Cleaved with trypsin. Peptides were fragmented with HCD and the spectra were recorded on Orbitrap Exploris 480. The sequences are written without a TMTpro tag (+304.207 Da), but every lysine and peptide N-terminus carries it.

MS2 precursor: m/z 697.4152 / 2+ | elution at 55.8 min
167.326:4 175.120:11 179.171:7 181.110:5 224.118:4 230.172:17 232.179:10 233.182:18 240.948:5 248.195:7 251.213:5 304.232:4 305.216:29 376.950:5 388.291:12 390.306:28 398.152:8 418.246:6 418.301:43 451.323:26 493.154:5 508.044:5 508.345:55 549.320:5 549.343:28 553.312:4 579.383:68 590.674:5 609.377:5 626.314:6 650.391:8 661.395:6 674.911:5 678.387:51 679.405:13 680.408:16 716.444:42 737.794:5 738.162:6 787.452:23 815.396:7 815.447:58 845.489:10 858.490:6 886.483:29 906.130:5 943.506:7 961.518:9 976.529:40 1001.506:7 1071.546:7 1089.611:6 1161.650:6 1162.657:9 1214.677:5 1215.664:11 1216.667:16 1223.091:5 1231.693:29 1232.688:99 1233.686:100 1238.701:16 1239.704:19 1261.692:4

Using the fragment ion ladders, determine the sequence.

With m/z 697.4152 and charge 2+, the precursor has a neutral mass of 1392.816 Da.

For the y series, read from the C-terminus and start from water plus a proton (19.018):
y1 451.323: +432.305 = K(+304.21)
y2 508.345: +57.022 = G
y3 579.383: +71.038 = A
y4 716.444: +137.061 = H
y5 845.489: +129.045 = E
y6 976.529: +131.040 = M
From the last y ion to the whole peptide (MH+): 417.29 = L/I with the terminal +304.21

b ladder from the N-terminus, baseline proton = 1.007:
b1 418.301: +417.294 = L/I with the terminal +304.21
b2 549.343: +131.042 = M
b3 678.387: +129.044 = E
b4 815.447: +137.060 = H
b5 886.483: +71.036 = A
b6 943.506: +57.023 = G
Step from the last b ion to MH+ less water: 432.31 = K(+304.21)

The matching peptide is IMEHAGK; 1392.804 Da is its calculated mass. These steps cannot tell L from I.

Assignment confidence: 0.99
Interpreted peaks: 305.22: cleaved tag; 390.31: a1+; 398.15: internal MEH; 418.30: b1+; 451.32: y1+; 508.35: y2+; 549.34: b2+; 579.38: y3+; 650.39: a3+; 678.39: b3+; 716.44: y4+; 787.45: a4+; 815.45: b4+; 845.49: y5+; 858.49: a5+; 886.48: b5+; 943.51: b6+; 976.53: y6+